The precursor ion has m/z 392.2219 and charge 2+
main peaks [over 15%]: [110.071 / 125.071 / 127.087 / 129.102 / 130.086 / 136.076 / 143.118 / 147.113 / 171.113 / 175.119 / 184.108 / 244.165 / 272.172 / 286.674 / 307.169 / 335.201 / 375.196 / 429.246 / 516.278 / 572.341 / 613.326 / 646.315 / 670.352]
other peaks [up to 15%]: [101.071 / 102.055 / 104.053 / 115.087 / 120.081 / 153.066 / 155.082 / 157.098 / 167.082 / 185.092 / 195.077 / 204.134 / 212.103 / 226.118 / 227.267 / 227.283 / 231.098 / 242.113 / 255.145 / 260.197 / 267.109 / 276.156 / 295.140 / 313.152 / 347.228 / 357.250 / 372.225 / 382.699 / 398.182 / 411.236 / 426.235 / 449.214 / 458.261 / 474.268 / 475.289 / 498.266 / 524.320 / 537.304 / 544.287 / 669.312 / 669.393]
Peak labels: imm Q at 101.071 | y1-H2O at 129.102 | y1-NH3 at 130.086 | y1 at 147.113 | a2 at 184.108 | b2-NH3 at 195.077 | b2 at 212.103 | y2 at 260.197 | y5++ at 286.674 | internal-PQS-H2O at 295.140 | internal-PQS at 313.152 | y6++ at 335.201 | y3 at 347.228 | internal-PQSL at 426.235 | y4-NH3 at 458.261 | y4 at 475.289 | y5 at 572.341 | y6 at 669.393
Matches:
1. NPPQSLK | 99%
Elemental formula: C34H58N10O11
Theoretical neutral mass: 782.4287 Da
Precursor mass error: +0.8 ppm
Share of listed intensity explained: 29%
Neutral mass: 782.429 Da
Order not fixed by the main ion series: none

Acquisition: enzyme=trypsin. The fragments were produced by HCD.